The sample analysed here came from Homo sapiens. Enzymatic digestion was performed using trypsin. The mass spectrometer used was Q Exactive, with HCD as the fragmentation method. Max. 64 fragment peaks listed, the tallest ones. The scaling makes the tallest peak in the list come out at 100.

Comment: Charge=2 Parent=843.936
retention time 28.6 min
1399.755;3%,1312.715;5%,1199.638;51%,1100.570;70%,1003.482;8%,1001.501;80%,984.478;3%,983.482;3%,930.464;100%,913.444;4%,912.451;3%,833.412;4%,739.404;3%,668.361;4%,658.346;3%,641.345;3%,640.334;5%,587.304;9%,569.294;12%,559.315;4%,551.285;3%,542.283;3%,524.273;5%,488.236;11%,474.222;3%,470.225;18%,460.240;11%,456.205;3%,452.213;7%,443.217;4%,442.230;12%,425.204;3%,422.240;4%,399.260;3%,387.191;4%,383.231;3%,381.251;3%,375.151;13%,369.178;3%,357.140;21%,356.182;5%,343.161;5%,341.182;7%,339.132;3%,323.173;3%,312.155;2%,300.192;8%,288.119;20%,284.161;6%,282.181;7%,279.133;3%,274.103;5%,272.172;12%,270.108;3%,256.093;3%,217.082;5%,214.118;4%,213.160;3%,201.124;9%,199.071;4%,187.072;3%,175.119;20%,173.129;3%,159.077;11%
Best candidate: TGESIVVAPSQTLNDR (prob. 99%)
Modified residues: none
Chemical formula: C70H119N21O27
Calculated monoisotopic mass: 1685.8584 Da
Share of listed intensity explained: 81%
Protein match: Multifunctional protein CAD (CAD, P27708)
Residues: 628-643
Species: Homo sapiens
Residues the ladder does not order: T1-G2, S10-D15
Peaks accounted for:
1399.755;3% y13,1312.715;5% y12,1199.638;51% y11,1100.570;70% y10,1003.482;8% ?,1001.501;80% y9,984.478;3% y9-NH3,983.482;3% ?,930.464;100% y8,913.444;4% y8-NH3,912.451;3% y8-H2O,833.412;4% y7,739.404;3% b8-H2O,668.361;4% b7-H2O,658.346;3% ?,641.345;3% ?,640.334;5% ?,587.304;9% b6,569.294;12% b6-H2O,559.315;4% ?,551.285;3% ?,542.283;3% ?,524.273;5% ?,488.236;11% b5,474.222;3% ?,470.225;18% b5-H2O,460.240;11% a5,456.205;3% ?,452.213;7% ?,443.217;4% ?,442.230;12% ?,425.204;3% ?,422.240;4% ?,399.260;3% int SIVV,387.191;4% int GESI,383.231;3% ?,381.251;3% ?,375.151;13% b4,369.178;3% ?,357.140;21% b4-H2O,356.182;5% ?,343.161;5% int LND,341.182;7% ?,339.132;3% ?,323.173;3% ?,312.155;2% ?,300.192;8% int SIV,288.119;20% b3,284.161;6% ?,282.181;7% int SIV-H2O,279.133;3% ?,274.103;5% int GES,272.172;12% ?,270.108;3% b3-H2O,256.093;3% int GES-H2O,217.082;5% int ES,214.118;4% ?,213.160;3% int IV,201.124;9% int SI,199.071;4% int ES-H2O,187.072;3% int GE,175.119;20% y1,173.129;3% int SI-CO,159.077;11% b2